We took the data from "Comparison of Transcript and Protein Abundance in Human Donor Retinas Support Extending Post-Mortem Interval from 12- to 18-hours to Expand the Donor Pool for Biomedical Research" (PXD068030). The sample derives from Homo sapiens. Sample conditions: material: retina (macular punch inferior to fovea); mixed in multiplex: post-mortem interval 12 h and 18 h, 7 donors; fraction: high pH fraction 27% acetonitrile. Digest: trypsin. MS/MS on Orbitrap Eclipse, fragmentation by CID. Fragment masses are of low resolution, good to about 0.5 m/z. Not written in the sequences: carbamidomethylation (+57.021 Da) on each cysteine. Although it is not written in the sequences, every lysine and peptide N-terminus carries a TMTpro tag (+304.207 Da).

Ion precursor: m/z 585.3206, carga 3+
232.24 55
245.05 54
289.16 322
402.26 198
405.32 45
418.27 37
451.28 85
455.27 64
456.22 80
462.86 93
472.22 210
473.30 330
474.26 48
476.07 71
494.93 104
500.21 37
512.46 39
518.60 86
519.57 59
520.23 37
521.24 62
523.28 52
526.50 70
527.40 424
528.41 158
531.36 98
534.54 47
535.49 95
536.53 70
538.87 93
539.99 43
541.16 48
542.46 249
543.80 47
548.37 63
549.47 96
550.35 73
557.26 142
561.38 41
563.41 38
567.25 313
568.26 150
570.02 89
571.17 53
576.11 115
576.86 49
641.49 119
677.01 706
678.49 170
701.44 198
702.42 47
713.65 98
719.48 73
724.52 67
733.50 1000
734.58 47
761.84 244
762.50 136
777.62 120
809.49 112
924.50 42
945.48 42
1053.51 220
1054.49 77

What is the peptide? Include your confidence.
IIFMDEIDAIGGR - 0.99

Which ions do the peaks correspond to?
y(2) = 232.24, y(3) = 289.16, y(4) = 402.26, b(1) = 418.27, y(5)-H2O = 455.27, y(5)-NH3 = 456.22, b(5)^2 = 462.86, y(5) = 473.30, y(5) M+1 = 474.26, b(6)^2 = 527.40, b(2) = 531.36, y(10)^2 = 538.87, b(8)^2 = 641.49, b(9)^2 = 677.01, b(3) = 678.49, y(7) = 701.44, y(7) M+1 = 702.42, b(10)-H2O^2 = 724.52, b(10)^2 = 733.50, b(11)^2 = 761.84, b(4) = 809.49, b(5) = 924.50, y(9) = 945.48, b(6) = 1053.51, b(6) M+1 = 1054.49

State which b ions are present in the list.
b1, b2, b3, b4, b5, b6, b8, b9, b10 and b11.

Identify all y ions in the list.
y2, y3, y4, y5, y7, y9 and y10.